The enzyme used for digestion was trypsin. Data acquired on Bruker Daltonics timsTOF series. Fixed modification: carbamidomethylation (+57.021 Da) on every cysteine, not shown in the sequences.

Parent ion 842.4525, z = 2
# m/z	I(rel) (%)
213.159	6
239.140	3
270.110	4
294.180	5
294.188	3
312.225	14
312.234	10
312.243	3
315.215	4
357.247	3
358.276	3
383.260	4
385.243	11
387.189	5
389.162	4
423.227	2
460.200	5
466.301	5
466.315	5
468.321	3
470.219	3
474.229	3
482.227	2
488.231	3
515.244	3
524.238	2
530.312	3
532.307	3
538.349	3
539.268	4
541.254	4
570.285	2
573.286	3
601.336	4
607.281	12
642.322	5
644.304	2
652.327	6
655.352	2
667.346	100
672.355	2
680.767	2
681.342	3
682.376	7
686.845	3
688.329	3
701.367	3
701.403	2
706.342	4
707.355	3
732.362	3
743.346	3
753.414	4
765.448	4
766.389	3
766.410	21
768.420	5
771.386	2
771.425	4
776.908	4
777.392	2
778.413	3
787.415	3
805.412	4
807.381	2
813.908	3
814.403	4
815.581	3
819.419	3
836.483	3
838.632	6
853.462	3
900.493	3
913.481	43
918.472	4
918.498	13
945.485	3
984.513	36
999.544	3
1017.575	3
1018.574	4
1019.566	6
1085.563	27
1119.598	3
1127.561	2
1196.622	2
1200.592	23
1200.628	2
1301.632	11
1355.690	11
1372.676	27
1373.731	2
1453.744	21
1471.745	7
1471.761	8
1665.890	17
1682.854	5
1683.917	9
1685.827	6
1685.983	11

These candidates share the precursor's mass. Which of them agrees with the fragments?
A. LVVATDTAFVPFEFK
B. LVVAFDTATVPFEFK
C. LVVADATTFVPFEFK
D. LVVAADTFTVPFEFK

A; LVVATDTAFVPFEFK.

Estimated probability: 0.99
Fragment matches:
* 213.159 = b2
* 294.180 = y2
* 312.225 = b3
* 383.260 = b4
* 387.189 = int. VATD
* 423.227 = y3
* 466.301 = b5-H2O
* 570.285 = y4
* 642.322 = y11-H2O++
* 667.346 = y5
* 682.376 = b7-H2O
* 686.845 = y12++
* 753.414 = b8-H2O
* 766.410 = y6
* 771.425 = b8
* 776.908 = y14-H2O++
* 777.392 = y14-NH3++
* 900.493 = b9-H2O
* 913.481 = y7
* 918.498 = b9
* 984.513 = y8
* 999.544 = b10-H2O
* 1017.575 = b10
* 1085.563 = y9
* 1200.592 = y10
* 1301.632 = y11
* 1372.676 = y12
* 1453.744 = y13-H2O
* 1471.745 = y13